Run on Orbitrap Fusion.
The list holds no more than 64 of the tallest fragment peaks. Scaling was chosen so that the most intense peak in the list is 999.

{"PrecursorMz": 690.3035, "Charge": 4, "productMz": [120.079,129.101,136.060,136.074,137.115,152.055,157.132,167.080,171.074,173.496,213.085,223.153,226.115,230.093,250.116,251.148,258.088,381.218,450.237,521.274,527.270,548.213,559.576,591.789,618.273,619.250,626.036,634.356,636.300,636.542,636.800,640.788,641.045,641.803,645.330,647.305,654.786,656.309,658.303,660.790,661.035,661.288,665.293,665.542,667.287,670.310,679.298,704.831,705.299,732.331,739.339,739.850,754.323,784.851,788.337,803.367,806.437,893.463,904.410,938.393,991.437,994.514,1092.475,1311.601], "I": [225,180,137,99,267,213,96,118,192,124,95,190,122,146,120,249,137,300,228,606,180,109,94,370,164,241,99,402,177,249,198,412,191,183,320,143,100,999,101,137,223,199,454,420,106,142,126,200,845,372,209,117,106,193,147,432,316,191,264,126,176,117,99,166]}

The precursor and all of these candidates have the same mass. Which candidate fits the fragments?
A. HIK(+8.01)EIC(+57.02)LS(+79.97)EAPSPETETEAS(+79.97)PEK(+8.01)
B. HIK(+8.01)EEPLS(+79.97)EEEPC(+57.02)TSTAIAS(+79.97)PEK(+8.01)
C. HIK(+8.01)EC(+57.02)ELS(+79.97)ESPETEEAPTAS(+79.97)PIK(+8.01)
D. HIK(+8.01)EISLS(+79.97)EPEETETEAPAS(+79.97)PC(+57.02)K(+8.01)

B
Per candidate, the matched b and y ions number 4 for A, 12 for B, 2 for C and 1 for D.

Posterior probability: 99%
Assignments: y3 at 381.22; y4 at 548.21; y5 at 619.25; y6 at 732.33; y7 at 803.37; y8 at 904.41; y9 at 991.44; y10 at 1092.48; b2 at 251.15; b5 at 645.33; b10²⁺ at 640.79; b11²⁺ at 705.30; y1-H2O at 137.12; y4-H3PO4 at 450.24; y5-H3PO4 at 521.27; y6-H3PO4 at 634.36; y8-H3PO4 at 806.44; y9-H3PO4 at 893.46; y10-H3PO4 at 994.51; b9-H3PO4²⁺ at 527.27; b10-H3PO4²⁺ at 591.79; b11-H3PO4 at 1311.60; b11-H3PO4²⁺ at 656.31; b12-H3PO4²⁺ at 704.83; b13-H3PO4²⁺ at 784.85; a2 at 223.15; internal PC(+57.02)-CO at 230.09; internal PC(+57.02) at 258.09